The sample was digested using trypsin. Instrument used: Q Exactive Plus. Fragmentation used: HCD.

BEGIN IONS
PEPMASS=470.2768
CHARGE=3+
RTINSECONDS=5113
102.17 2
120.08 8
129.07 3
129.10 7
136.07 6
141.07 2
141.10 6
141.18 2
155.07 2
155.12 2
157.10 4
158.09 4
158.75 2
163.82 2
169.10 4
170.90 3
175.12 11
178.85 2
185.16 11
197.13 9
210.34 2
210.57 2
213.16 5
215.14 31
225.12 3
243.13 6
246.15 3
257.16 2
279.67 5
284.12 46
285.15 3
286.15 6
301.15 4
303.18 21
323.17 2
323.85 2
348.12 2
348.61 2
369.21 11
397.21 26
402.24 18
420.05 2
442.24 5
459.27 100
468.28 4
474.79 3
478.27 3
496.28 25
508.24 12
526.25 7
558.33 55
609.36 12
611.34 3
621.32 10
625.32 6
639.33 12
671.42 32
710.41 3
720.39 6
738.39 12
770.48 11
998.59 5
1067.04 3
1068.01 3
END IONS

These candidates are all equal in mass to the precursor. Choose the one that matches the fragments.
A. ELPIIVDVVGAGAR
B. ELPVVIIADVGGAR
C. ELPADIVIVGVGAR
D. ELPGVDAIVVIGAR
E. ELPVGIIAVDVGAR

C; ELPADIVIVGVGAR. Per candidate, the matched b and y ions number 4 for A, 6 for B, 14 for C, 6 for D and 7 for E.

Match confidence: 0.99
Assignments: 129.07 = internal GA, 129.10 = internal VG-CO, 141.10 = internal PA-CO, 157.10 = internal VG, 158.09 = y1-NH3, 169.10 = internal PA, 175.12 = y1, 185.16 = internal IV-CO, 213.16 = internal IV, 215.14 = a2, 225.12 = b2-H2O, 243.13 = b2, 246.15 = y2, 279.67 = y6 2+, 284.12 = internal PAD, 285.15 = internal GVGA, 286.15 = y3-NH3, 303.18 = y3, 397.21 = internal LPAD, 402.24 = y4, 442.24 = y5-NH3, 459.27 = y5, 496.28 = internal PADIV, 508.24 = b5-H2O, 526.25 = b5, 558.33 = y6, 609.36 = internal PADIVI, 611.34 = a6, 621.32 = b6-H2O, 639.33 = b6, 671.42 = y7, 710.41 = a7, 720.39 = b7-H2O, 738.39 = b7, 770.48 = y8, 998.59 = y10